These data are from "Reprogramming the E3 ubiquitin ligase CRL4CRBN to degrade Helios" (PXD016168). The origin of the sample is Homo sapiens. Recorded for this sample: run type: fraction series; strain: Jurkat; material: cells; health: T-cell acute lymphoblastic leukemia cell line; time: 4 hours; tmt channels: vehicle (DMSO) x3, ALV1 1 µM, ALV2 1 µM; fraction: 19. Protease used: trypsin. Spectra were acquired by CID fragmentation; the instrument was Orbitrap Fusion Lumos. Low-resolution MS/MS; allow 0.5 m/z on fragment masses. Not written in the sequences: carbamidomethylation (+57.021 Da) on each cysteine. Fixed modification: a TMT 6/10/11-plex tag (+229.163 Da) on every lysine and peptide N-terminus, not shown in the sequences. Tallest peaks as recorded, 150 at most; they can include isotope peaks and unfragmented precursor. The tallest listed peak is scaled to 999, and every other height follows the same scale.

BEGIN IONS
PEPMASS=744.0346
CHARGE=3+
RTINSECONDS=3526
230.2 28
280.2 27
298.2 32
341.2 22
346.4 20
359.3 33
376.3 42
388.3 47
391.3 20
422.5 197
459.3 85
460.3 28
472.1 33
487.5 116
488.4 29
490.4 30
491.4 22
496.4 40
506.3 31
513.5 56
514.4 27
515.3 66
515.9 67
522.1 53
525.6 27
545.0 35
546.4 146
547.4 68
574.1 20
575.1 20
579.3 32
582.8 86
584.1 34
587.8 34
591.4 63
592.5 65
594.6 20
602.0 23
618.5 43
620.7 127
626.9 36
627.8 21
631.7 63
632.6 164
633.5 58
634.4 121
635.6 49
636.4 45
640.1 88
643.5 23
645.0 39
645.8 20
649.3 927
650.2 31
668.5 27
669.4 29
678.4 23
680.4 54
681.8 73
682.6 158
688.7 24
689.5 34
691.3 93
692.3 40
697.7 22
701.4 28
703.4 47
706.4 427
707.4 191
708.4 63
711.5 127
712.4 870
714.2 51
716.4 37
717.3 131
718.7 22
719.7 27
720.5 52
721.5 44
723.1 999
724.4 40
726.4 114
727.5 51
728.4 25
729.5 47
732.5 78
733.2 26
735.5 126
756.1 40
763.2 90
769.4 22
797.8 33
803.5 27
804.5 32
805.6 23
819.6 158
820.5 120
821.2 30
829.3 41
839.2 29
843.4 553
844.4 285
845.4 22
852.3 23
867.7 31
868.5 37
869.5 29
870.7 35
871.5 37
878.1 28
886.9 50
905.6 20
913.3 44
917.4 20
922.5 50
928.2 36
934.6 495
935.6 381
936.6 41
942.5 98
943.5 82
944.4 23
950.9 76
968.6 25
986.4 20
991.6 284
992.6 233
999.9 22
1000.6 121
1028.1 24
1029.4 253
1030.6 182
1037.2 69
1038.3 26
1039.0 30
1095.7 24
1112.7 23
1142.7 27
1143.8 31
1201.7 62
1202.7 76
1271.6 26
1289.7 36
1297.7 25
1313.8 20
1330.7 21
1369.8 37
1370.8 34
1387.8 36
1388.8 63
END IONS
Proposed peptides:
* EQFGQDGPISVHCSAGVGR (prob. 0.99)
Calculated mass: 2229.0800 Da
Error: +0.9 ppm
Intensity explained: 42%
Bonds covered: 15 of 18
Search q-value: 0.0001
Peak assignments: b1 = 359.3, y4 = 388.3, y8 2+ = 422.5, y5 = 459.3, y5 13C = 460.3, b2 = 487.5, b2 13C = 488.4, y6 = 546.4, y6 13C = 547.4, y12 2+ = 620.7, b3 = 634.4, b3 13C = 635.6, y13-H2O 2+ = 640.1, y13 2+ = 649.3, b4 = 691.3, b4 13C = 692.3, y7 = 706.4, y7 13C = 707.4, b12 2+ = 763.2, b5 = 819.6, y8 = 843.4, y8 13C = 844.4, b6 = 934.6, y9 = 942.5, b7 = 991.6, y10 = 1029.4, y10 13C = 1030.6, y11 = 1142.7, b9 = 1201.7, b11 = 1387.8